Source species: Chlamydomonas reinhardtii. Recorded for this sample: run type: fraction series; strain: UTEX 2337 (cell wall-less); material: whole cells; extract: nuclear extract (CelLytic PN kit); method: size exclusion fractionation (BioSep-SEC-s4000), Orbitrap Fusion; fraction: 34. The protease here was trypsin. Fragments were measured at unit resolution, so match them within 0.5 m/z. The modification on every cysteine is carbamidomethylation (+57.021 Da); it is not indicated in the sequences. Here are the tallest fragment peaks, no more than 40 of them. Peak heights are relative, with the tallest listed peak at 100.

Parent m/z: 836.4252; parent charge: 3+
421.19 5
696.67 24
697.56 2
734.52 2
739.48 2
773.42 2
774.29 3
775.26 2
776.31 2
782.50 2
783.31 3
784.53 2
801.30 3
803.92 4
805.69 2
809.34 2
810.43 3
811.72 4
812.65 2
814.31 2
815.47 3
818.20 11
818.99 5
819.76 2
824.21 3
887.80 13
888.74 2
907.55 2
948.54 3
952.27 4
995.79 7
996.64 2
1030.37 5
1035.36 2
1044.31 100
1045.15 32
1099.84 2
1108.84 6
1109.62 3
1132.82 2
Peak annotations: b4 = 421.19 | y21+++ = 696.67 | y16++ = 773.42 | y18++ = 887.80 | y19++ = 952.27 | y20++ = 995.79 | y21++ = 1044.31 | y22++ = 1108.84
Candidate: SGFEPSEVEANVVAALAAAAEHIPK - 0.90
Modified residues: none
Formula: C111H175N29O37
Theoretical neutral mass: 2506.2704 Da
Matched intensity: 57%
Backbone bonds with an ion: 6 of 24
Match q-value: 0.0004
Source protein: Ribosomal protein L1 (CHLRE_07g314100v5, A8I645)
Neutral mass: 2506.254 Da
Stretches of unproven order: S1-F3, V8-E9, A10-K25